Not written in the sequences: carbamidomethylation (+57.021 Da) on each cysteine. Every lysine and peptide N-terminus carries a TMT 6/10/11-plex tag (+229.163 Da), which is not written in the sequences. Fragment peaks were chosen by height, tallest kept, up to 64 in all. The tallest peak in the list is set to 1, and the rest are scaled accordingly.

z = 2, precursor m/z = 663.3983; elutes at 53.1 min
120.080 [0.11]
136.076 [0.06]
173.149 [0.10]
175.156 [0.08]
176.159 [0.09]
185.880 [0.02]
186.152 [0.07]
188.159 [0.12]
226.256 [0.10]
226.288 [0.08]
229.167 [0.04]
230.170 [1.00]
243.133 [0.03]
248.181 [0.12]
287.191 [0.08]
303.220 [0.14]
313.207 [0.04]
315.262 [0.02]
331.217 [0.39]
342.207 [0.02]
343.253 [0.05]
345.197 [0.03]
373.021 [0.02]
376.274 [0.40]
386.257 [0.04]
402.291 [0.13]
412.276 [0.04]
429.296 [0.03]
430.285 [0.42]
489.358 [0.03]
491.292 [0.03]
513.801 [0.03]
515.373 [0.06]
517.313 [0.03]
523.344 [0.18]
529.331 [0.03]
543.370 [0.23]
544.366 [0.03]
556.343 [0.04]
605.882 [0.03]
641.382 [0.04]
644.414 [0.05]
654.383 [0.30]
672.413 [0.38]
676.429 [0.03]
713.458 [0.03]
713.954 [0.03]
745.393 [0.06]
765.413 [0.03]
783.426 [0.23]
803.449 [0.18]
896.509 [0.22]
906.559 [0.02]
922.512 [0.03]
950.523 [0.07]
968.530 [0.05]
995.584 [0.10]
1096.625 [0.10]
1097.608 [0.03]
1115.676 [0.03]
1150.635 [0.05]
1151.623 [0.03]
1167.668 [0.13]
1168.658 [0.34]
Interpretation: TVIEMFK - 99%
PTMs: only the fixed ones
Elemental formula: C56[13C]8H106N10[15N]2O15S
Calculated monoisotopic mass: 1324.7830 Da
Matched intensity: 66%
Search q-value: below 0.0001
Species: Homo sapiens
Neutral mass: 1324.782 Da
Residues the ladder does not order: none
Marked peaks: {"376.274": "y1", "523.344": "y2", "654.383": "y3", "783.426": "y4", "896.509": "y5", "995.584": "y6", "331.217": "b1", "430.285": "b2", "543.370": "b3", "672.413": "b4", "803.449": "b5", "950.523": "b6", "765.413": "y4-H2O", "412.276": "b2-H2O", "303.220": "a1", "402.291": "a2", "515.373": "a3", "644.414": "a4", "243.133": "internal-IE", "120.080": "imm. F", "230.170": "whole tag"}

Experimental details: Sampled organism(s): Homo sapiens. Recorded for this sample: strain: SaOS-2; material: osteosarcoma cells; tmt mix: MST4 overexpression and empty vector control, three replicates each. Cleavage enzyme: trypsin. Peptides were fragmented with HCD and the spectra were recorded on Orbitrap Fusion.